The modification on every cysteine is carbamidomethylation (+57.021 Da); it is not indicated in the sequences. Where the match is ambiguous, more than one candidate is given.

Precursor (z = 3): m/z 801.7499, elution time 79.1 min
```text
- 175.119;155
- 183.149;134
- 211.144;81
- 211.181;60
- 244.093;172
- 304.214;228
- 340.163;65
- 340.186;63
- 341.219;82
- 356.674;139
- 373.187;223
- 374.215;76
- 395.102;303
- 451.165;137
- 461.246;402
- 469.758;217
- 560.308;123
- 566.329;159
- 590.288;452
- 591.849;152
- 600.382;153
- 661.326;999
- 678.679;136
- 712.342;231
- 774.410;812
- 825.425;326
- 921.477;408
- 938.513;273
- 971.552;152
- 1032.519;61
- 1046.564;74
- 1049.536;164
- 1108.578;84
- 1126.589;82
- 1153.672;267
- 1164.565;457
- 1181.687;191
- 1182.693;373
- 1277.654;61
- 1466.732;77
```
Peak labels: 175.119 [y1], 244.093 [internal-DQ], 340.163 [internal-QPN], 373.187 [b3], 374.215 [y3], 461.246 [y4], 566.329 [internal-PNQLL], 590.288 [y5], 661.326 [y6], 712.342 [b6], 774.410 [y7], 825.425 [b7], 921.477 [y8], 938.513 [b8], 1032.519 [y9-NH3], 1049.536 [y9], 1108.578 [b10-H2O], 1126.589 [b10], 1164.565 [y10], 1277.654 [y11]
Candidate sequences:
  PFQPNQLLSTIDQFLAESAQR | very strong, 99%
Mods: none
Calculated monoisotopic mass: 2402.2230 Da
Precursor error: +2.0 ppm
Intensity explained: 64%
Bonds covered: 14 of 20
Protein match: histidine kinase (sll1296, P73172)
Species: Synechocystis sp.
Neutral mass: 2402.228 Da

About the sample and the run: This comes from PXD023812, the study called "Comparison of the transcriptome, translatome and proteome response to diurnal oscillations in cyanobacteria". This sample is of Synechocystis sp. PCC 6803 substr. GT-I origin. Conditions of this sample: strain: PCC 6803 substrain GT-I; material: cells; medium: BG-11; setting: turbidostat photobioreactor, artificial day-night light regime, 7% CO2. The sample was digested using trypsin. Which instrument and fragmentation? Q Exactive HF and HCD.